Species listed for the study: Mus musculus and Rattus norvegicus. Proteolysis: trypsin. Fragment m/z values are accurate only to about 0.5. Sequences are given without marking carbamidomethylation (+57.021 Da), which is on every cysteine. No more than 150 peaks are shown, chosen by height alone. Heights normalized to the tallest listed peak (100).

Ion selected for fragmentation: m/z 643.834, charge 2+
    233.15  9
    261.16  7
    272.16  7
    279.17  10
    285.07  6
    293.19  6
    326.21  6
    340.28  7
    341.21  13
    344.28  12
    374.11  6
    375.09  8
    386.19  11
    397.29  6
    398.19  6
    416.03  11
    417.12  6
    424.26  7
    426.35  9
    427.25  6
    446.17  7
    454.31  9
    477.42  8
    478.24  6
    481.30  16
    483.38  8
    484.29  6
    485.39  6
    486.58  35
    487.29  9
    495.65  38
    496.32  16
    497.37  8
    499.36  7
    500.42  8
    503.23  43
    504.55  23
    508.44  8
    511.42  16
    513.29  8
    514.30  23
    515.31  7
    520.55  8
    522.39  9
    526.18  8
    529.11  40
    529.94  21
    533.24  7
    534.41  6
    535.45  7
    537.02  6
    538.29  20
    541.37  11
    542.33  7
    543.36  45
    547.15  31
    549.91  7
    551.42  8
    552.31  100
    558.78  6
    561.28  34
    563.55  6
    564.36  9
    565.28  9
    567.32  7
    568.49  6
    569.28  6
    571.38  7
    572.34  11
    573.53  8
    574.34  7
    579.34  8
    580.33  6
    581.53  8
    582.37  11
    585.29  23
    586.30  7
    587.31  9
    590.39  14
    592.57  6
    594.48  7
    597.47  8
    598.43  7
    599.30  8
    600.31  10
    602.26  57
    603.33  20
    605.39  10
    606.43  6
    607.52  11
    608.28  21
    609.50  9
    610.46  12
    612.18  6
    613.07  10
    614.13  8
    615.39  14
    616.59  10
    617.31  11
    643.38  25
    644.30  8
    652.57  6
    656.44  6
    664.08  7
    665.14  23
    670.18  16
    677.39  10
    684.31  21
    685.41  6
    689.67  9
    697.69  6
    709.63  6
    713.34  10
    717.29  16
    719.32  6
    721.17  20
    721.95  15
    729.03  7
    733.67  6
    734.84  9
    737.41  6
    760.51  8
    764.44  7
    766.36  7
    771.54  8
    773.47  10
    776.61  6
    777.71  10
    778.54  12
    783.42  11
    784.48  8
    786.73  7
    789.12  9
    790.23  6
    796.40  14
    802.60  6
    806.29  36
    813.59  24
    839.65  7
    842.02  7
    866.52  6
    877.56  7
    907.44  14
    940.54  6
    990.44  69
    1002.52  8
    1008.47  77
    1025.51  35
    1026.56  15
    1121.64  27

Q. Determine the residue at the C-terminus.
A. Phenylalanine (F).

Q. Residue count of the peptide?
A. It has 11 residues.

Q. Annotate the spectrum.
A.
261.16: y2-H2O
279.17: y2
285.07: b3
386.19: b4
481.30: y4
496.32: b5-H2O
514.30: b5
515.31: b5 M+1
561.28: b10^2
610.46: y5
615.39: y10^2
677.39: b6
773.47: y6
806.29: b7
907.44: b8
990.44: b9-H2O
1002.52: y8
1008.47: b9
1121.64: b10

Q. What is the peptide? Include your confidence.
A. GINTKYETTIF
ID confidence: 0.99

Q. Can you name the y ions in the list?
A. y2, y4, y5, y6, y8 and y10.

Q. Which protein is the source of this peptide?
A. Ankyrin repeat and sterile alpha motif domain-containing protein 1B (Anks1b, Q8BIZ1, Mus musculus), residues 1249 to 1259 (shared; other genes: 1).

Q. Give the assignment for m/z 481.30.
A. m/z 481.30, ion y4, the last 4 residues (TTIF), charge 1+.

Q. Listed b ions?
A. b3, b4, b5, b6, b7, b8, b9 and b10.